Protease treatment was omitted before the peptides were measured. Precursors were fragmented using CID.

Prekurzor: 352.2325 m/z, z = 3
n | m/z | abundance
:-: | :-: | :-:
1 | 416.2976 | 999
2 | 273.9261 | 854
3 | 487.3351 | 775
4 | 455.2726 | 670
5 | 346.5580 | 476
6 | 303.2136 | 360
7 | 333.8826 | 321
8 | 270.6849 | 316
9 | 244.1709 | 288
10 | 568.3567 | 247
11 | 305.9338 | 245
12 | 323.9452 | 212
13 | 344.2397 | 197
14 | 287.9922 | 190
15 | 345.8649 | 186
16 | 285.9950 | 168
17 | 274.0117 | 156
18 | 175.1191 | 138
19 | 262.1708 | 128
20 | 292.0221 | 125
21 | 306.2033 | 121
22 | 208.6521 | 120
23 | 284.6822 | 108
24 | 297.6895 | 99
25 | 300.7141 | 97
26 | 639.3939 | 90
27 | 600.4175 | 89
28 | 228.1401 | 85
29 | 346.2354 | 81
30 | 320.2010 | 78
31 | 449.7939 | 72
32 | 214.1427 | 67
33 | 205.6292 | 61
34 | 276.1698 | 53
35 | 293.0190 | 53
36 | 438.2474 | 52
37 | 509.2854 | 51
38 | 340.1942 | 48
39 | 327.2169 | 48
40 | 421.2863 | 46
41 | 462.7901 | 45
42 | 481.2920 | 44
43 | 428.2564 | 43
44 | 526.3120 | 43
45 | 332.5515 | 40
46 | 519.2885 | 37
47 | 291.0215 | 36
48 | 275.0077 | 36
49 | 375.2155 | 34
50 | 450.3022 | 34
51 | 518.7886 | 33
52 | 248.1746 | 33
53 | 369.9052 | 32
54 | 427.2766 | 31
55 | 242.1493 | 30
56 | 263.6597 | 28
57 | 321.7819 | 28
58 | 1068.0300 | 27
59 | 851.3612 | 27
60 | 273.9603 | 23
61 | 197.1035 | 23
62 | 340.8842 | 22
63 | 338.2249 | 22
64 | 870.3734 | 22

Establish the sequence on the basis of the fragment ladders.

Precursor m/z 352.2325 at 3+ works out to 1053.676 Da neutral mass.

Start at 19.018 (water plus a proton) and follow the y series from the C-terminus:
y1 175.1191: +156.1013 = R
y2 303.2136: +128.0945 = K
y3 416.2976: +113.0840 = L/I
y4 487.3351: +71.0375 = A
y5 600.4175: +113.0824 = L/I
Spacing between the final y ion and MH+: 454.27 = residues left unassigned

Starting from a proton (1.007), the b series reads from the N-terminus:
b? 327.2169: +326.2096 = residues left unassigned
b? 455.2726: +128.0557 = Q
b? 568.3567: +113.0841 = L/I
b? 639.3939: +71.0372 = A
From the end of the b ladder to the whole peptide (MH+, less water): 397.28 = residues left unassigned

Together the steps give (326.2096 Da)QLALKR, with each open stretch written as its mass. L = Leu or Ile.

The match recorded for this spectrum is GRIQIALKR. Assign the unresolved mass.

326.2096: GRI, 326.207 by calculation
Total: 1053.677 Da calculated, 1053.676 Da from the precursor.

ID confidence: 99%
What each peak is: y1 (175.1191), y2 (303.2136), y3 (416.2976), y3^2 (208.6521), y4 (487.3351), y4^2 (244.1709), y5 (600.4175), y5^2 (300.7141), y7^2 (421.2863), b3 (327.2169), b4 (455.2726), b4^2 (228.1401), b5 (568.3567), b5^2 (284.6822), b6 (639.3939), b6^2 (320.2010), b2-NH3 (197.1035), b4-NH3 (438.2474), b5-NH3^2 (276.1698), a4 (427.2766), precursor-NH3^3 (346.5580), internal IQ (242.1493)